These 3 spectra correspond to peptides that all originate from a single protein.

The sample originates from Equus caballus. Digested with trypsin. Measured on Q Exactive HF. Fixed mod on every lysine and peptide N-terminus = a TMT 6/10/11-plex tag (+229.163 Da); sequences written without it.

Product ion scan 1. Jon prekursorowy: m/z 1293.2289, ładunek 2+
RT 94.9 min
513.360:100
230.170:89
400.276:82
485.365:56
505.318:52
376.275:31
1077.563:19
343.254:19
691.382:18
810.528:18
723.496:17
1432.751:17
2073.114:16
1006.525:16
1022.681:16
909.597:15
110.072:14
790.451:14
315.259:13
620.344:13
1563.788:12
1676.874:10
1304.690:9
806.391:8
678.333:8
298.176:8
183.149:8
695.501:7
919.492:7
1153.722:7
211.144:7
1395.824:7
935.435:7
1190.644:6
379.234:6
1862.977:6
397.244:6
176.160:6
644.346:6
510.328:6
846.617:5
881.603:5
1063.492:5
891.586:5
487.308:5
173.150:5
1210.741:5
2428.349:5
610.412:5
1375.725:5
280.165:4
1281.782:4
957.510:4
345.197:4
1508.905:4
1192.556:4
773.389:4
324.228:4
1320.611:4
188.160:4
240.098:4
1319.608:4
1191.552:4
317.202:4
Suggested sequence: LGIPISVLMGANIASEVADEK [0.99]
Identified fragments:
513.360:100 "b(3)"
230.170:89 "whole tag"
400.276:82 "b(2)"
485.365:56 "a(3)"
505.318:52 "y(2)"
376.275:31 "y(1)"
1077.563:19 "y(8)"
343.254:19 "b(1)"
691.382:18 "y(4)"
810.528:18 "b(6)"
723.496:17 "b(5)"
1432.751:17 "y(12)"
2073.114:16 "y(18)"
1006.525:16 "y(7)"
1022.681:16 "b(8)"
909.597:15 "b(7)"
110.072:14 "unassigned"
790.451:14 "y(5)"
315.259:13 "a(1)"
620.344:13 "y(3)"
1563.788:12 "y(13)"
1676.874:10 "y(14)"
1304.690:9 "y(10)"
806.391:8 "unassigned"
678.333:8 "unassigned"
298.176:8 "internal-PIS"
183.149:8 "internal-IP-CO"
695.501:7 "a(5)"
919.492:7 "y(6)"
1153.722:7 "b(9)"
211.144:7 "internal-IP"
1395.824:7 "b(12)"
935.435:7 "unassigned"
1190.644:6 "y(9)"
379.234:6 "unassigned"
1862.977:6 "y(16)"
397.244:6 "internal-PISV"
176.160:6 "unassigned"
644.346:6 "unassigned"
510.328:6 "internal-PISVL"
846.617:5 "unassigned"
881.603:5 "a(7)"
1063.492:5 "unassigned"
891.586:5 "b(7)-H2O"
487.308:5 "y(2)-H2O"
173.150:5 "unassigned"
1210.741:5 "b(10)"
2428.349:5 "unassigned"
610.412:5 "b(4)"
1375.725:5 "y(11)"
280.165:4 "internal-PIS-H2O"
1281.782:4 "b(11)"
957.510:4 "unassigned"
345.197:4 "unassigned"
1508.905:4 "b(13)"
1192.556:4 "unassigned"
773.389:4 "y(13)-H2O++"
324.228:4 "internal-IPI"
1320.611:4 "unassigned"
188.160:4 "unassigned"
240.098:4 "unassigned"
1319.608:4 "unassigned"
1191.552:4 "unassigned"
317.202:4 "unassigned"

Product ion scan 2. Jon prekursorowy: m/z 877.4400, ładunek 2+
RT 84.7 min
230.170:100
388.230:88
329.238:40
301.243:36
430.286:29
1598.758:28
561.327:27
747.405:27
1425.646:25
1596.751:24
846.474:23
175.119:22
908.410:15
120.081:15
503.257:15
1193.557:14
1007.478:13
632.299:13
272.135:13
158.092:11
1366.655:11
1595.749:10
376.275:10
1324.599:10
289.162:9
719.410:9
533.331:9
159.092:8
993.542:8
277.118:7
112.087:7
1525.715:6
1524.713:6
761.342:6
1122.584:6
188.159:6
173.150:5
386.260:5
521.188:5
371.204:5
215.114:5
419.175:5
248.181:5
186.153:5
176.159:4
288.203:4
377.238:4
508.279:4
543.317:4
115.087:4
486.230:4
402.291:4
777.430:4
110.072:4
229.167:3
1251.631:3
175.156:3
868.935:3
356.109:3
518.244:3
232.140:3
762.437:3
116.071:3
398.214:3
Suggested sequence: VTMWVFEEDVGGR [0.99]
Identified fragments:
230.170:100 "whole tag"
388.230:88 "y(4)"
329.238:40 "b(1)"
301.243:36 "a(1)"
430.286:29 "b(2)"
1598.758:28 "unassigned"
561.327:27 "b(3)"
747.405:27 "b(4)"
1425.646:25 "y(12)"
1596.751:24 "unassigned"
846.474:23 "b(5)"
175.119:22 "y(1)"
908.410:15 "y(8)"
120.081:15 "F immonium"
503.257:15 "y(5)"
1193.557:14 "y(10)"
1007.478:13 "y(9)"
632.299:13 "y(6)"
272.135:13 "y(3)-NH3"
158.092:11 "y(1)-NH3"
1366.655:11 "b(9)"
1595.749:10 "unassigned"
376.275:10 "unassigned"
1324.599:10 "y(11)"
289.162:9 "y(3)"
719.410:9 "a(4)"
533.331:9 "a(3)"
159.092:8 "W immonium"
993.542:8 "b(6)"
277.118:7 "internal-FE"
112.087:7 "R-NH3 immonium"
1525.715:6 "unassigned"
1524.713:6 "unassigned"
761.342:6 "y(7)"
1122.584:6 "b(7)"
188.159:6 "unassigned"
173.150:5 "unassigned"
386.260:5 "unassigned"
521.188:5 "internal-FEED"
371.204:5 "y(4)-NH3"
215.114:5 "y(2)-NH3"
419.175:5 "internal-TMW"
248.181:5 "unassigned"
186.153:5 "unassigned"
176.159:4 "unassigned"
288.203:4 "unassigned"
377.238:4 "unassigned"
508.279:4 "unassigned"
543.317:4 "b(3)-H2O"
115.087:4 "unassigned"
486.230:4 "y(5)-NH3"
402.291:4 "a(2)"
777.430:4 "unassigned"
110.072:4 "unassigned"
229.167:3 "unassigned"
1251.631:3 "b(8)"
175.156:3 "unassigned"
868.935:3 "prec-NH3++"
356.109:3 "unassigned"
518.244:3 "internal-TMWV"
232.140:3 "y(2)"
762.437:3 "unassigned"
116.071:3 "unassigned"
398.214:3 "unassigned"

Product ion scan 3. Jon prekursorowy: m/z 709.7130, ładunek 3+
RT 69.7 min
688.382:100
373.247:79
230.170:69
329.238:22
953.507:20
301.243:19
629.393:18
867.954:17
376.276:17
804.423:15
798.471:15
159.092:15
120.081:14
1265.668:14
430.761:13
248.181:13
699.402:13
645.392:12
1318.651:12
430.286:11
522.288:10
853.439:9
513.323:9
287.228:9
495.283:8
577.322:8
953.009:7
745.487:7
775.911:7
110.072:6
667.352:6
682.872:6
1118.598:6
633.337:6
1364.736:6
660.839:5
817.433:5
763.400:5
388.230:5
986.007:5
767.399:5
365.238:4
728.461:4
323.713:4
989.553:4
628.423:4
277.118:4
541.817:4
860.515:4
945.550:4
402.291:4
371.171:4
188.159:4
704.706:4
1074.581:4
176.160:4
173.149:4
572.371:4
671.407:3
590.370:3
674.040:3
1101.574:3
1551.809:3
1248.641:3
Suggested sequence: VTM(ox)WVFEEDVGGRK [0.99]
Identified fragments:
688.382:100 "prec-CH4SO+++"
373.247:79 "y(5)++"
230.170:69 "whole tag"
329.238:22 "b(1)"
953.507:20 "unassigned"
301.243:19 "a(1)"
629.393:18 "y(4)-NH3"
867.954:17 "unassigned"
376.276:17 "y(1)"
804.423:15 "unassigned"
798.471:15 "b(5)-CH4SO"
159.092:15 "W immonium"
120.081:14 "F immonium"
1265.668:14 "y(9)"
430.761:13 "y(6)++"
248.181:13 "unassigned"
699.402:13 "b(4)-CH4SO"
645.392:12 "unassigned"
1318.651:12 "b(9)-CH4SO"
430.286:11 "b(2)"
522.288:10 "unassigned"
853.439:9 "unassigned"
513.323:9 "b(3)-CH4SO"
287.228:9 "unassigned"
495.283:8 "y(7)++"
577.322:8 "b(3)"
953.009:7 "unassigned"
745.487:7 "y(5)"
775.911:7 "y(11)++"
110.072:6 "unassigned"
667.352:6 "unassigned"
682.872:6 "y(10)++"
1118.598:6 "y(8)"
633.337:6 "y(9)++"
1364.736:6 "y(10)"
660.839:5 "unassigned"
817.433:5 "unassigned"
763.400:5 "b(4)"
388.230:5 "unassigned"
986.007:5 "unassigned"
767.399:5 "y(11)-NH3++"
365.238:4 "unassigned"
728.461:4 "y(5)-NH3"
323.713:4 "y(4)++"
989.553:4 "y(7)"
628.423:4 "unassigned"
277.118:4 "internal-FE"
541.817:4 "unassigned"
860.515:4 "y(6)"
945.550:4 "b(6)-CH4SO"
402.291:4 "a(2)"
371.171:4 "unassigned"
188.159:4 "unassigned"
704.706:4 "unassigned"
1074.581:4 "b(7)-CH4SO"
176.160:4 "unassigned"
173.149:4 "unassigned"
572.371:4 "y(3)-NH3"
671.407:3 "unassigned"
590.370:3 "unassigned"
674.040:3 "unassigned"
1101.574:3 "y(8)-NH3"
1551.809:3 "unassigned"
1248.641:3 "y(9)-NH3"

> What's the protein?
Glycerol-3-phosphate dehydrogenase [NAD(+)] (GPD1, A0A3Q2HV72).

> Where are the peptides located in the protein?
VTMWVFEEDVGGR (36-48), VTMWVFEEDVGGRK (36-49), LGIPISVLMGANIASEVADEK (140-160).

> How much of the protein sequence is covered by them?
35 of 290 residues; coverage 12%.